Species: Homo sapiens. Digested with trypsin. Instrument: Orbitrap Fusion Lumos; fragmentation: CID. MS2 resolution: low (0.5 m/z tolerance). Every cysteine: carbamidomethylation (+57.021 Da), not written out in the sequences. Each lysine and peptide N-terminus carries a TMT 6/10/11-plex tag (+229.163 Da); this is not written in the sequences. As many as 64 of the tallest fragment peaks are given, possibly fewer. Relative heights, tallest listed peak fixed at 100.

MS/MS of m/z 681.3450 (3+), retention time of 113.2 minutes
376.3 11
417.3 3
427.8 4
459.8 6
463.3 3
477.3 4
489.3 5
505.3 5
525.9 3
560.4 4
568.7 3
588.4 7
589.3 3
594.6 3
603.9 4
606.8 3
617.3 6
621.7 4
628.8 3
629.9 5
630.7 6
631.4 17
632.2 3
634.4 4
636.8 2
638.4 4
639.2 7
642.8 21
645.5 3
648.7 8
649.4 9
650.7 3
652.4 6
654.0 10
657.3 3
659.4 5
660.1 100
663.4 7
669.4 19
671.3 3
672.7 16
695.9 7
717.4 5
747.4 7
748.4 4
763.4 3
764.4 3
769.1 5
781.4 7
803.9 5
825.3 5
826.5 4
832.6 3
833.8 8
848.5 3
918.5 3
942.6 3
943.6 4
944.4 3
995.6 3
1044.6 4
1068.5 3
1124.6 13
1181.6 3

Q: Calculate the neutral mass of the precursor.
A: 2041.013 Da, i.e. (m/z − 1.00728) × 3.

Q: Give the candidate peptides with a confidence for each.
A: ICMLTFEHEM[Oxidation]EK [very high]

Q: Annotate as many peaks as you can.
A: 631.4 [b8 2+], 1124.6 [b7], 376.3 [y1], 833.8 [b11 2+], 781.4 [y4], 747.4 [b4], 652.4 [y3], 505.3 [y2], 748.4 [b4 M+1], 848.5 [b5], 918.5 [y5], 995.6 [b6]

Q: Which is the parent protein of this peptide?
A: E3 ubiquitin-protein ligase makorin-2 (MKRN2, Q9H000), residues 215 to 226.

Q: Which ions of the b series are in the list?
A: b4, b5, b6, b7, b8 and b11.